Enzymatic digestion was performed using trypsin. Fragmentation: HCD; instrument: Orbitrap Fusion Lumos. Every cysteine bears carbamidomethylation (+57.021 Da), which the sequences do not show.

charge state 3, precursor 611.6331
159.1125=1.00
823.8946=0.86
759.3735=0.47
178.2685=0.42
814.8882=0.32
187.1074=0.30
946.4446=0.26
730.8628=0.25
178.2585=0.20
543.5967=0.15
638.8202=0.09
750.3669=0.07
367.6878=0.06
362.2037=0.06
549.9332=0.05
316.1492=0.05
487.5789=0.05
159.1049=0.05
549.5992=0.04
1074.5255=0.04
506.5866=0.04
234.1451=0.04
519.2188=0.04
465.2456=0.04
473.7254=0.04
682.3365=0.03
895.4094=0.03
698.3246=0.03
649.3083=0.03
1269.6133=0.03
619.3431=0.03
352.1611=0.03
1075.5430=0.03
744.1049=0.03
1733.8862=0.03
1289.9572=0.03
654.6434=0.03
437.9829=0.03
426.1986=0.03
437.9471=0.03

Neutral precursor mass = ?
Using (m/z − 1.00728) × 3, the mass is 1831.877 Da.

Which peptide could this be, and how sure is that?
1) SVEGPSTTKPDDKEQSK (confidence 99%)

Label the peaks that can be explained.
159.1125 is a2, 187.1074 is b2, 234.1451 is y2, 316.1492 is b3, 362.2037 is y3, 367.6878 is y6(2+), 473.7254 is y8(2+), 506.5866 is y14(3+), 549.5992 is y15(3+), 549.9332 is y15(3+) isotope, 619.3431 is y5, 638.8202 is y11(2+), 682.3365 is y12(2+), 730.8628 is y13(2+), 750.3669 is y14-18(2+), 759.3735 is y14(2+), 814.8882 is y15-18(2+), 823.8946 is y15(2+), 946.4446 is y8